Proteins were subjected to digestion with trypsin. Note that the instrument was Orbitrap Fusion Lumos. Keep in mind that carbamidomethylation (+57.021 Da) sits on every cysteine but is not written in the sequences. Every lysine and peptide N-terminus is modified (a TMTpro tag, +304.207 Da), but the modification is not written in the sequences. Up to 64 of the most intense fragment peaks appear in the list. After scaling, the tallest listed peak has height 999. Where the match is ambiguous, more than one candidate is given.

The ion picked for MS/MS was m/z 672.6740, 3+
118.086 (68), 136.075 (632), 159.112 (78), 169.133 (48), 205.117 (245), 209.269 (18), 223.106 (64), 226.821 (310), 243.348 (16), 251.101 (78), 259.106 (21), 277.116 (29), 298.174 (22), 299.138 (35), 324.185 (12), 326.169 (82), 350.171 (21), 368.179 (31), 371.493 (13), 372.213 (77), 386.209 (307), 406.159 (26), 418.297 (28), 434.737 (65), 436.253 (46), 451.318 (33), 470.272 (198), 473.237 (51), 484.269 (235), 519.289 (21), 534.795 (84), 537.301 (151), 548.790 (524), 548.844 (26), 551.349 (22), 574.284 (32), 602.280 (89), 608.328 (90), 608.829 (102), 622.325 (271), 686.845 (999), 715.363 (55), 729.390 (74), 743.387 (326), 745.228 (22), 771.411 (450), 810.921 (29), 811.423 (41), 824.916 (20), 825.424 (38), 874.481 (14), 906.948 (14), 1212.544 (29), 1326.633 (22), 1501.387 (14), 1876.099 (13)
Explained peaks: 118.086 y1, 205.117 y2, 368.179 y3, 436.253 b1, 537.301 b2, 771.411 b4, 386.209 b4^2, 434.737 b5^2, 484.269 b6^2, 548.790 b7^2, 622.325 b8^2, 686.845 b9^2, 743.387 b10^2, 824.916 b11^2, 350.171 y3-18, 519.289 b2-18, 223.106 int. YS-28, 251.101 int. YS, 259.106 int. EF-18, 277.116 int. EF, 326.169 int. PVE, 406.159 int. EFE, 473.237 int. PVEF, 602.280 int. PVEFE, 715.363 int. PVEFEL, 136.075 imm. Y, 825.424 b11^2 13C
Best hit: MTPHPVEFELYYSV (99%)
Modifications: only the fixed ones | Elemental formula: C89[13C]7H139N17[15N]2O26S | Monoisotopic mass: 2015.0035 Da | Intensity explained: 77% | Bond coverage: 12 of 13 | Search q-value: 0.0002 | Residues the ladder does not order: P3-H4